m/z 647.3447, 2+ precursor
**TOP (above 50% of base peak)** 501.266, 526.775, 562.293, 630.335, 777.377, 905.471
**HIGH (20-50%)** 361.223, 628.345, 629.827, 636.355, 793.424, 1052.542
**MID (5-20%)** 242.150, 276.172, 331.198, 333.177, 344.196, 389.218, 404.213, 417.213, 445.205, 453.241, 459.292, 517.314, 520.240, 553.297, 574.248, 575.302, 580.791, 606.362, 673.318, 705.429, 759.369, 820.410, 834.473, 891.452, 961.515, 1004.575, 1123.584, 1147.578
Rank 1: GLAFKEFPAGEK (prob. 99%)
Modified residues: none | Chemical formula: C61H92N14O17 | Monoisotopic mass: 1292.6765 Da | Error: -1.3 ppm | Matched intensity: 68% | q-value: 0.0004
What each peak is: 242.150 = b(3), 276.172 = int. FK, 333.177 = y(3), 361.223 = a(4), 389.218 = b(4), 404.213 = y(4), 445.205 = int. EFPA, 453.241 = y(8)(2+), 501.266 = y(5), 517.314 = b(5), 526.775 = y(9)(2+), 562.293 = y(10)(2+), 628.345 = b(6)-18, 759.369 = y(7)-18, 777.377 = y(7), 793.424 = b(7), 905.471 = y(8), 961.515 = b(9), 1052.542 = y(9), 1123.584 = y(10), 1147.578 = b(11)

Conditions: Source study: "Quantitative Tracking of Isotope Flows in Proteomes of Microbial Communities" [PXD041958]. Conditions of this sample: organism: acid mine drainage microbial community; material: biofilm; time: time point 0; setting: laboratory bioreactor, 40 °C, aerobic. The digest was prepared with trypsin. Spectra were acquired by CID fragmentation; the instrument was LTQ Orbitrap Velos.